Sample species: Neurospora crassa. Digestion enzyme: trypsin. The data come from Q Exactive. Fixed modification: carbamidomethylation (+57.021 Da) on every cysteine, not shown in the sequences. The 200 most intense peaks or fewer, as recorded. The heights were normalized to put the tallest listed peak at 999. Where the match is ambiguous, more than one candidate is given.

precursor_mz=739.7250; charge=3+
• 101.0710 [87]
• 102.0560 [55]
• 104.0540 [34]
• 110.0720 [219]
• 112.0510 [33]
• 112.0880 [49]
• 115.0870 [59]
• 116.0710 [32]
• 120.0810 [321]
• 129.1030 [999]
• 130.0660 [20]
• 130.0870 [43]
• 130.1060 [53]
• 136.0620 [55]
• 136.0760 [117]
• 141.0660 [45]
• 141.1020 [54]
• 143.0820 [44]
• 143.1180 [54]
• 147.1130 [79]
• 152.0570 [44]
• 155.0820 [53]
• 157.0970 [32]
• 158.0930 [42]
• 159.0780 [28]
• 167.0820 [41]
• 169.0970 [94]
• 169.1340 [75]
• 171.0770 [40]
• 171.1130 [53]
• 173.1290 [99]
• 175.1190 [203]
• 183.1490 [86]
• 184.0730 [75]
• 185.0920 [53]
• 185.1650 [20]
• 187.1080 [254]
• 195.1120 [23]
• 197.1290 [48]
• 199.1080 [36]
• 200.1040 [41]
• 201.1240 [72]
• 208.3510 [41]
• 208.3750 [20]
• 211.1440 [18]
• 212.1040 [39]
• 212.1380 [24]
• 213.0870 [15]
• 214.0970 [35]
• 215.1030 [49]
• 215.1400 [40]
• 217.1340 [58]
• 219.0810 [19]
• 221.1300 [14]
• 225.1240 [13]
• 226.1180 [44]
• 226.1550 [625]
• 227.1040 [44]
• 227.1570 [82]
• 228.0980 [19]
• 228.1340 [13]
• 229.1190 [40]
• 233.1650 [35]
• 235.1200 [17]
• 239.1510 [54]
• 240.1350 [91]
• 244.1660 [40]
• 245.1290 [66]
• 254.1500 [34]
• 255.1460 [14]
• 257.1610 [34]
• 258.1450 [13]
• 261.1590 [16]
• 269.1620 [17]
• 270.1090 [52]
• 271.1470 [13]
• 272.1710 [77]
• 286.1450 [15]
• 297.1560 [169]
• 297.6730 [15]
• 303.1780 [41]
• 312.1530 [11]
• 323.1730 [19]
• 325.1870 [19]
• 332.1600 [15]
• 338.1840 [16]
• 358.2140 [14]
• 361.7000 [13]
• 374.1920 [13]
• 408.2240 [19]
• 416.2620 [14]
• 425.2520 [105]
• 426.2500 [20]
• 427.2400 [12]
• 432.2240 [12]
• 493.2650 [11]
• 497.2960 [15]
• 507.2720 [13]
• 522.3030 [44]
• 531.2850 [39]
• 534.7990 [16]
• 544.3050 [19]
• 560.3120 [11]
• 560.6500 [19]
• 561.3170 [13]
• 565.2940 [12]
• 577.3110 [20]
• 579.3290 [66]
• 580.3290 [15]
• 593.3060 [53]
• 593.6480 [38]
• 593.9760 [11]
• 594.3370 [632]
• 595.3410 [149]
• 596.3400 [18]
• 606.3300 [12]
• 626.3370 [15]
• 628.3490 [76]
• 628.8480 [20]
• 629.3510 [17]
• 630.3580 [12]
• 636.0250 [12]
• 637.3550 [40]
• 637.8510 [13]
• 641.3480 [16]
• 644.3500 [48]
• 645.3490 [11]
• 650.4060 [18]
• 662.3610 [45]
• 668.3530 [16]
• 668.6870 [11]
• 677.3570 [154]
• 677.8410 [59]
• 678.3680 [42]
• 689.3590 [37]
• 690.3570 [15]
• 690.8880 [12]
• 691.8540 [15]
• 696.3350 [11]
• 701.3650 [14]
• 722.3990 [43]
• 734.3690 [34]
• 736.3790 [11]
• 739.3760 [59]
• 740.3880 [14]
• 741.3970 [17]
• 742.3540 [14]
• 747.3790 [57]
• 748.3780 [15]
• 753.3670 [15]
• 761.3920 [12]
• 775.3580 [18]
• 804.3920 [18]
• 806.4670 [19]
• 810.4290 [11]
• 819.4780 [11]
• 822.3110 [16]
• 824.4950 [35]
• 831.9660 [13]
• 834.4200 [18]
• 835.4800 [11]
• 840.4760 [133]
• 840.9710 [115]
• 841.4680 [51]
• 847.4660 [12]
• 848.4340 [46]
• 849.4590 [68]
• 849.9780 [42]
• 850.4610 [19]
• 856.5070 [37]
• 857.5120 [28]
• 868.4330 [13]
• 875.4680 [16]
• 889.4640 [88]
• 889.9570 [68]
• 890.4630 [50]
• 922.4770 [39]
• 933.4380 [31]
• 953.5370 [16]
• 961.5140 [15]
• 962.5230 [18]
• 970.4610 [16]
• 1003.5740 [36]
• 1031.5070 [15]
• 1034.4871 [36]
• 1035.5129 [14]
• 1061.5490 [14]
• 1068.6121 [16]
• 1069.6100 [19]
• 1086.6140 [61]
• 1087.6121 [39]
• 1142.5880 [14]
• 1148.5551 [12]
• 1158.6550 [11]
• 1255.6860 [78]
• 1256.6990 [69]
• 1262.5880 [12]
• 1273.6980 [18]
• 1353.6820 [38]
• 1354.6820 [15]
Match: DVPKPAQKPPQQKT[Phospho]PPQPR [90%]
Elemental formula: C95H158N29O30P
Precursor error: +2.9 ppm
Measured neutral mass: 2216.153 Da
Order taken from the database: D1-V2, P5-Q7, P9-Q11, Q12-K13, P15-Q17
Annotated peaks: 175.1190 -> y1 +R; 272.1710 -> y2 +P; 594.3370 -> y5 +PPQ; 297.6730 -> y5^2+; 775.3580 -> y6 +T[Phospho]; 1031.5070 -> y8 +QK; 1353.6820 -> y11 +PPQ; 741.3970 -> y12^2+ +K; 889.4640 -> y15^2+ +PAQ; 215.1030 -> b2 +DV; 312.1530 -> b3 +P; 158.0930 -> y1-NH3; 255.1460 -> y2-NH3; 577.3110 -> y5-NH3; 1158.6550 -> y10-H3PO4; 1255.6860 -> y11-H3PO4; 628.3490 -> y11-H3PO4^2+; 840.4760 -> y15-H3PO4^2+; 847.4660 -> b8-NH3; 187.1080 -> a2; 297.1560 -> int(PAQ); 323.1730 -> int(PPQ); 425.2520 -> int(KPAQ); 522.3030 -> int(PKPAQ); 579.3290 -> int(PPQQK); 101.0710 -> Imm-Q; 112.0880 -> Imm-R-NH3; 580.3290 -> int(PPQQK) iso1; 595.3410 -> y5 iso1; 596.3400 -> y5 iso2; 628.8480 -> y11-H3PO4^2+ iso1; 629.3510 -> y11-H3PO4^2+ iso2; 840.9710 -> y15-H3PO4^2+ iso1; 841.4680 -> y15-H3PO4^2+ iso2; 1256.6990 -> y11-H3PO4 iso1; 1354.6820 -> y11 iso1